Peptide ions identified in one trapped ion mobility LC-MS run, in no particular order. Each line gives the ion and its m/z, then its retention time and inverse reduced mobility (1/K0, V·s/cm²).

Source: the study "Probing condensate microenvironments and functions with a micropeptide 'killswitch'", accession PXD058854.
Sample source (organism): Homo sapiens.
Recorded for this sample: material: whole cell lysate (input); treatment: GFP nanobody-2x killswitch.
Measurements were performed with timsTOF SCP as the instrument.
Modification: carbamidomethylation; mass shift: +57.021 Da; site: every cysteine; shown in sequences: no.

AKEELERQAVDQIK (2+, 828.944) RT 19.1 min; 1/K0 = 1.137
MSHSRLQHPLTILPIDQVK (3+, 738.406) RT 35.5 min; 1/K0 = 0.922
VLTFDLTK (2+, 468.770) RT 37.6 min; 1/K0 = 0.839
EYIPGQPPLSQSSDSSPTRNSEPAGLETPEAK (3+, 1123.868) RT 33.1 min; 1/K0 = 1.105
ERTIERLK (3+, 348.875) RT 11.9 min; 1/K0 = 0.667
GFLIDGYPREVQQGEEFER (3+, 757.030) RT 39.8 min; 1/K0 = 0.907
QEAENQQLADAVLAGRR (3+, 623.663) RT 30.7 min; 1/K0 = 0.921
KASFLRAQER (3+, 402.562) RT 13.2 min; 1/K0 = 0.732
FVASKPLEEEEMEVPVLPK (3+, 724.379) RT 42.4 min; 1/K0 = 1.013
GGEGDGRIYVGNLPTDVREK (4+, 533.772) RT 29.1 min; 1/K0 = 0.819
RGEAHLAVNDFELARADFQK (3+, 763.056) RT 35.5 min; 1/K0 = 1.009
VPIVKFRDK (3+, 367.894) RT 24.1 min; 1/K0 = 0.706
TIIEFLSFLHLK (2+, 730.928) RT 62.0 min; 1/K0 = 1.060
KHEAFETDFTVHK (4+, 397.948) RT 20.8 min; 1/K0 = 0.717
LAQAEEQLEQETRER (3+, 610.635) RT 23.0 min; 1/K0 = 0.887
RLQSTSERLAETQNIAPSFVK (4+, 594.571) RT 32.0 min; 1/K0 = 0.924
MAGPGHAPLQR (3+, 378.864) RT 15.1 min; 1/K0 = 0.744
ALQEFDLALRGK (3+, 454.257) RT 35.9 min; 1/K0 = 0.761
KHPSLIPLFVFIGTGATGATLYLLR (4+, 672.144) RT 63.3 min; 1/K0 = 0.984
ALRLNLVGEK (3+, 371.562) RT 29.9 min; 1/K0 = 0.699
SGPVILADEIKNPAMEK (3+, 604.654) RT 37.0 min; 1/K0 = 0.865
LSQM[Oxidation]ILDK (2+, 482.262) RT 20.8 min; 1/K0 = 0.828
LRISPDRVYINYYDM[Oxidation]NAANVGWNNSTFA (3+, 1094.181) RT 46.0 min; 1/K0 = 1.100
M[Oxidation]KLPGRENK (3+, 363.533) RT 12.4 min; 1/K0 = 0.714
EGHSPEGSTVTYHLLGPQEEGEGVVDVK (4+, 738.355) RT 35.7 min; 1/K0 = 0.997
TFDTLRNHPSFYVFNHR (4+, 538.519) RT 35.4 min; 1/K0 = 0.821
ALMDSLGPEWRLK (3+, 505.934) RT 42.5 min; 1/K0 = 0.777
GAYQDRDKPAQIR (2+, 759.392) RT 12.2 min; 1/K0 = 1.025
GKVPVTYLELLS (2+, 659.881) RT 49.2 min; 1/K0 = 0.964
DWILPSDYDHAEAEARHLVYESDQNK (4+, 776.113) RT 44.9 min; 1/K0 = 0.947
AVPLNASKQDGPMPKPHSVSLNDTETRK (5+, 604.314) RT 23.1 min; 1/K0 = 0.907
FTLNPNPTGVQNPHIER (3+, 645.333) RT 31.8 min; 1/K0 = 0.943
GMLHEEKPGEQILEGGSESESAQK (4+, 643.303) RT 24.7 min; 1/K0 = 0.938
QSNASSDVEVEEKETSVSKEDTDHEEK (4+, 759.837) RT 16.0 min; 1/K0 = 0.968
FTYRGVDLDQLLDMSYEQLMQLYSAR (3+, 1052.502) RT 63.6 min; 1/K0 = 1.083
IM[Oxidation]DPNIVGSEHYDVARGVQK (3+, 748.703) RT 27.4 min; 1/K0 = 0.966
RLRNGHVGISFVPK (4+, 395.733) RT 22.0 min; 1/K0 = 0.786
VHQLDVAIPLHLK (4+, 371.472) RT 39.0 min; 1/K0 = 0.692
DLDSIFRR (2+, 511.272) RT 34.5 min; 1/K0 = 0.848
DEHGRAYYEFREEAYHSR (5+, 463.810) RT 20.0 min; 1/K0 = 0.795
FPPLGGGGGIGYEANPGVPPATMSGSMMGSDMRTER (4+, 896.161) RT 45.8 min; 1/K0 = 1.166
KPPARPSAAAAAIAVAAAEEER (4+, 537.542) RT 33.7 min; 1/K0 = 0.913
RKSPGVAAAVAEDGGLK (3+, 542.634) RT 20.1 min; 1/K0 = 0.825
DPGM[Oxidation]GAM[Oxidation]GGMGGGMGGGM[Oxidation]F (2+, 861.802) RT 44.7 min; 1/K0 = 1.050
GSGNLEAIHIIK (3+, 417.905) RT 30.8 min; 1/K0 = 0.767
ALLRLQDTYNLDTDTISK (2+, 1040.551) RT 40.0 min; 1/K0 = 1.245
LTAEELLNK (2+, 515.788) RT 31.9 min; 1/K0 = 0.845
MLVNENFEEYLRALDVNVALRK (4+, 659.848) RT 56.1 min; 1/K0 = 0.887
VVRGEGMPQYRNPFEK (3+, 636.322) RT 28.3 min; 1/K0 = 0.884
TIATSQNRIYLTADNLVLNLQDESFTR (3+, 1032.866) RT 54.3 min; 1/K0 = 1.074
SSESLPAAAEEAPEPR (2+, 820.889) RT 25.3 min; 1/K0 = 1.038
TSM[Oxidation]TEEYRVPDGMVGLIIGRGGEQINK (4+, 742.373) RT 44.7 min; 1/K0 = 1.031
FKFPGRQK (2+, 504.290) RT 16.4 min; 1/K0 = 0.851
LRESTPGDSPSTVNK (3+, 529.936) RT 13.1 min; 1/K0 = 0.770
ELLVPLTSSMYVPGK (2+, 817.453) RT 49.0 min; 1/K0 = 1.111
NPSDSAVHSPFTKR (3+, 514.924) RT 17.2 min; 1/K0 = 0.788
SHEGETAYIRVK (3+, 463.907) RT 16.1 min; 1/K0 = 0.780
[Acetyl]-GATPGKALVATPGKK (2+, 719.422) RT 21.7 min; 1/K0 = 1.061
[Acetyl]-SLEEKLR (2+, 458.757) RT 13.2 min; 1/K0 = 0.815